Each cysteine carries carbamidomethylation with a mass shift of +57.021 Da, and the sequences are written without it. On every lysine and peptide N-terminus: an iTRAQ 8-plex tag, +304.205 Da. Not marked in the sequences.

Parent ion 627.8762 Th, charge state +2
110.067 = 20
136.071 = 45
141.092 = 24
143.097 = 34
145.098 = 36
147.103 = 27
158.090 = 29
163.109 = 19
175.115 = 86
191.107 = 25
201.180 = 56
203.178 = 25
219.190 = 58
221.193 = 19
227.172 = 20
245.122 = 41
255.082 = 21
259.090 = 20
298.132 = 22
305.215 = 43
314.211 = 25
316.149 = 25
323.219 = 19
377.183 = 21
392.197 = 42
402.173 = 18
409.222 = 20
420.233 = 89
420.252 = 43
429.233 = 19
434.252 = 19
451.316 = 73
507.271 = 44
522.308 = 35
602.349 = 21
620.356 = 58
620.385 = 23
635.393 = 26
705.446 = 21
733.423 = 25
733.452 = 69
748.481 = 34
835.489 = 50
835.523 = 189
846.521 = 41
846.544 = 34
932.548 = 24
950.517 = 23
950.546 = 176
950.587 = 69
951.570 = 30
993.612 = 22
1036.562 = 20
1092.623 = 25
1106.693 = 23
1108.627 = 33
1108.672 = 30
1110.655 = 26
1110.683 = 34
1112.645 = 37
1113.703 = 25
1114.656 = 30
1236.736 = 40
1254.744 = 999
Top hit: DSLLLFSR
Confidence: very strong, 99%
Modified residues: only the fixed ones | Chemical formula: C50[13C]7H95N14[15N]O16 | Theoretical neutral mass: 1253.7286 Da | Precursor mass error: +7.3 ppm | Intensity explained: 49% | Observed mass: 1253.738 Da
Matched peaks: 409.22 y3, 522.31 y4, 635.39 y5, 748.48 y6, 835.49 y7, 420.23 b1, 507.27 b2, 620.36 b3, 733.45 b4, 846.52 b5, 158.09 y1-NH3, 245.12 y2-NH3, 392.20 y3-NH3, 602.35 b3-H2O, 705.45 a4, 1254.74 precursor, 305.22 intact tag

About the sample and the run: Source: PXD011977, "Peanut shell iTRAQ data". Sample source (organism): Arachis hypogaea. The digesting enzyme was trypsin. These spectra were measured on TripleTOF 5600.